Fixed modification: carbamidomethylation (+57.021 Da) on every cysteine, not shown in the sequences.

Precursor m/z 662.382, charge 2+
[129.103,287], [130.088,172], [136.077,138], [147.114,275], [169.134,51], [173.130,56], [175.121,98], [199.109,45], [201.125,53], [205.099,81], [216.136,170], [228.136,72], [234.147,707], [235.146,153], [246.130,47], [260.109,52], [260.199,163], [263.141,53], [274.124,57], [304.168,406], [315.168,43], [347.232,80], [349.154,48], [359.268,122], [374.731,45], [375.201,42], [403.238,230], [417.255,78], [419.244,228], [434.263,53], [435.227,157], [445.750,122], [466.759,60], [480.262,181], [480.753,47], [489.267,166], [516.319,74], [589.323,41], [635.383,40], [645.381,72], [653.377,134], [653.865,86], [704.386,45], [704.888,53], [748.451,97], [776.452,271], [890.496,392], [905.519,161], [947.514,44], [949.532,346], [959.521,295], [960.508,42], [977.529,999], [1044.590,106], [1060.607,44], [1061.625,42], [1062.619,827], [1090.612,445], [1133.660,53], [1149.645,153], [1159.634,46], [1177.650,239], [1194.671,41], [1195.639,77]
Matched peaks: 129.103: y1-H2O, 130.088: y1-NH3, 136.077: Y immonium, 147.114: y1, 173.130: internal-SI-CO, 201.125: internal-SI, 216.136: y2-H2O, 228.136: internal-LN, 234.147: y2, 235.146: a2, 263.141: b2, 315.168: internal-LNS, 347.232: y3, 419.244: b3, 434.263: y4, 445.750: b7++, 480.262: b8-H2O++, 480.753: b8-NH3++, 489.267: b8++, 589.323: b10++, 653.377: precursor-H2O++, 653.865: precursor-NH3++, 776.452: b6, 890.496: b7, 905.519: y8, 949.532: a8, 959.521: b8-H2O, 960.508: b8-NH3, 977.529: b8, 1044.590: y9-NH3, 1061.625: y9, 1062.619: a9, 1090.612: b9, 1149.645: a10, 1159.634: b10-H2O, 1177.650: b10
First choice: YVRPFLNSISK - 0.99
PTMs: none
Theoretical neutral mass: 1322.7347 Da
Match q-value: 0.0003
Protein: 26S proteasome non-ATPase regulatory subunit 11 (PSMD11, O00231)
Protein's organism: Homo sapiens

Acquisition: This sample is of Homo sapiens origin. Conditions of this sample: strain: RKO; material: cell lysate; health: colorectal cancer; treatment: vehicle (DMSO). Proteins were cut into peptides with trypsin. Measured on Orbitrap Fusion Lumos (HCD).